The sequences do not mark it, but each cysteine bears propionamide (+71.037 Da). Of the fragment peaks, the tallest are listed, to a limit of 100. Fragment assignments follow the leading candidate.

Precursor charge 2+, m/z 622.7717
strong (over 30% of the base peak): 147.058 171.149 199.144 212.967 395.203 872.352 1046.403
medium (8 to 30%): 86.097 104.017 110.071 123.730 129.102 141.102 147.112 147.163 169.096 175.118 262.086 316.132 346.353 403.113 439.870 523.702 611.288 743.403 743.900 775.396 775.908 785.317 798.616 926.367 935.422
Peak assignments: 171.149 is a2+; 872.352 is y7+; 1046.403 is y8+; 199.144 is b2+; 395.203 is y3+; 785.317 is y6+; 175.118 is y1+; 523.702 is y8++; 262.086 is internal-CS
Best match: VVCSCTDGYR
Certainty: 0.99
Alternatives: none in contention
Chemical formula: C50H81N15O18S2; Theoretical neutral mass: 1243.5325 Da; Share of listed intensity explained: 47%; Bond coverage: 5 of 9; From protein: Coagulation factor IX (F9, P00741); Protein's organism: Bos taurus; Precursor neutral mass: 1243.529 Da; Order taken from the database: C5-D7, G8-Y9

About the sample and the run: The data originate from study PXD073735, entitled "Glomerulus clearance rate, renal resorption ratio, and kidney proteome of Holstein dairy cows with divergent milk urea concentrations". The sample comes from Bos taurus. Experimental condition: strain: German Holstein; material: kidney cortex and medulla; medium: total mixed ration, 15% crude protein. The protease here was trypsin. Spectra from Q Exactive HF.